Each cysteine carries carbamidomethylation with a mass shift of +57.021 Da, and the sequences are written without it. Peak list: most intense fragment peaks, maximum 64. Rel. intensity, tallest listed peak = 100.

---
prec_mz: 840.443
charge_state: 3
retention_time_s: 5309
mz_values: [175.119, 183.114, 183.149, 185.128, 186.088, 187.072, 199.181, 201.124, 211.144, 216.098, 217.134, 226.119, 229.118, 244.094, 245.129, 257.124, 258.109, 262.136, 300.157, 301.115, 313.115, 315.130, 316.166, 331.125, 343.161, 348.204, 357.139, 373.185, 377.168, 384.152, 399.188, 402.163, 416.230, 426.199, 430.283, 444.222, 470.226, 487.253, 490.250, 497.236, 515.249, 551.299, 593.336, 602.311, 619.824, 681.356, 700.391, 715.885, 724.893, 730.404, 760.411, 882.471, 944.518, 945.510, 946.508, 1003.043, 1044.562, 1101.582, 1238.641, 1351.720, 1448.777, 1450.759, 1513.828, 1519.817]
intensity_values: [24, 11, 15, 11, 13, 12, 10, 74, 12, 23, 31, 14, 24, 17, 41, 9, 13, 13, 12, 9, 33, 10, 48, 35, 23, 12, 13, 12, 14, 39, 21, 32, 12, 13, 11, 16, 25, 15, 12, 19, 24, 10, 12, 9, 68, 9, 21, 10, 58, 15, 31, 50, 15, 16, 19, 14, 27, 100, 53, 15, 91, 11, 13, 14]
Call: SGADALLGAPFAPLHGGGSLHYALAR (confident, 99%)
Modified residues: none
Formula: C114H175N33O32
Monoisotopic mass: 2518.3081 Da
Intensity explained: 79%
Backbone bonds with an ion: 16 of 25
Taxon: Felis catus
Peak annotations: y1 = 175.119 | int(SL-18) = 183.114 | int(PL-28) = 183.149 | int(AL) = 185.128 | int(AD) = 187.072 | int(SL) = 201.124 | int(PL) = 211.144 | b3 = 216.098 | int(PF-28) = 217.134 | int(GAP) = 226.119 | int(GAD) = 244.094 | int(PF) = 245.129 | int(ADA) = 258.109 | int(DAL) = 300.157 | b4-18 = 313.115 | int(GADA) = 315.130 | int(APF) = 316.166 | b4 = 331.125 | int(PLH) = 348.204 | int(GAPF) = 373.185 | b5-18 = 384.152 | b5 = 402.163 | y4 = 430.283 | a6 = 487.253 | b6-18 = 497.236 | b6 = 515.249 | y11^2 = 551.299 | y5 = 593.336 | y12^2 = 619.824 | y14-18^2 = 715.885 | y14^2 = 724.893 | y6 = 730.404 | y15^2 = 760.411 | y17^2 = 882.471 | y19^2 = 946.508 | y20^2 = 1003.043 | y10 = 1044.562 | y11 = 1101.582 | y12 = 1238.641 | y13 = 1351.720 | y14 = 1448.777 | y15 = 1519.817

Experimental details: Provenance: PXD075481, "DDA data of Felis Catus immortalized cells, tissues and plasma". Sample from Felis catus. Experimental condition: material: brain tissue; health: healthy. The proteins underwent trypsin digestion. Precursors were fragmented using HCD; instrument: Q Exactive HF.